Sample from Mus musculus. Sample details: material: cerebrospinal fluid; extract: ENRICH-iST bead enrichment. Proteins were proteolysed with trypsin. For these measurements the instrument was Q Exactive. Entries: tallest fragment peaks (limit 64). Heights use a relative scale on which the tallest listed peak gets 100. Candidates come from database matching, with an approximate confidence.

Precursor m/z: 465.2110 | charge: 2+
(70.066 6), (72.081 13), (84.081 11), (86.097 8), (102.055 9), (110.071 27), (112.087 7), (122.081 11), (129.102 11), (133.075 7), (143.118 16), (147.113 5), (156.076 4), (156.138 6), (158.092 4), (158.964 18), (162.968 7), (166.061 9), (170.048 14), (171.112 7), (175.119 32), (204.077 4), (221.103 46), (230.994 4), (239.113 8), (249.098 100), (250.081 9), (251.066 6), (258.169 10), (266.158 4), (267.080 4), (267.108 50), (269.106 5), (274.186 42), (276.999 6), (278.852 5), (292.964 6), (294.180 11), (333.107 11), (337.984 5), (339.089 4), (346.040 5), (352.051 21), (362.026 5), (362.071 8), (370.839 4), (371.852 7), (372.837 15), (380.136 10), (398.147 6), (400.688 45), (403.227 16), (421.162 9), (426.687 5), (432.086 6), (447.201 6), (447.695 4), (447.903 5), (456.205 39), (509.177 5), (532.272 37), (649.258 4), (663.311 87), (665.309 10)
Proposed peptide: EHMEEVR
Estimated probability: 99%
Mods: none; Formula: C37H60N12O14S; Precursor error: +0.2 ppm; Backbone bonds with an ion: 6 of 6; Residues the ladder does not order: none
Fragment assignments:
(70.066 6) "unknown", (72.081 13) "immonium V", (84.081 11) "unknown", (86.097 8) "unknown", (102.055 9) "a(1)", (110.071 27) "immonium H", (112.087 7) "immonium R-NH3", (122.081 11) "unknown", (129.102 11) "unknown", (133.075 7) "unknown", (143.118 16) "unknown", (147.113 5) "unknown", (156.076 4) "unknown", (156.138 6) "unknown", (158.092 4) "y(1)-NH3", (158.964 18) "unknown", (162.968 7) "unknown", (166.061 9) "unknown", (170.048 14) "unknown", (171.112 7) "unknown", (175.119 32) "y(1)", (204.077 4) "unknown", (221.103 46) "unknown", (230.994 4) "unknown", (239.113 8) "a(2)", (249.098 100) "b(2)-H2O", (250.081 9) "unknown", (251.066 6) "unknown", (258.169 10) "unknown", (266.158 4) "unknown", (267.080 4) "unknown", (267.108 50) "b(2)", (269.106 5) "internal HM", (274.186 42) "y(2)", (276.999 6) "unknown", (278.852 5) "unknown", (292.964 6) "unknown", (294.180 11) "unknown", (333.107 11) "unknown", (337.984 5) "unknown", (339.089 4) "unknown", (346.040 5) "unknown", (352.051 21) "unknown", (362.026 5) "unknown", (362.071 8) "unknown", (370.839 4) "unknown", (371.852 7) "unknown", (372.837 15) "unknown", (380.136 10) "b(3)-H2O", (398.147 6) "b(3)", (400.688 45) "y(6)^2", (403.227 16) "y(3)", (421.162 9) "unknown", (426.687 5) "unknown", (432.086 6) "unknown", (447.201 6) "unknown", (447.695 4) "unknown", (447.903 5) "unknown", (456.205 39) "parent-H2O^2", (509.177 5) "b(4)-H2O", (532.272 37) "y(4)", (649.258 4) "unknown", (663.311 87) "y(5)", (665.309 10) "unknown"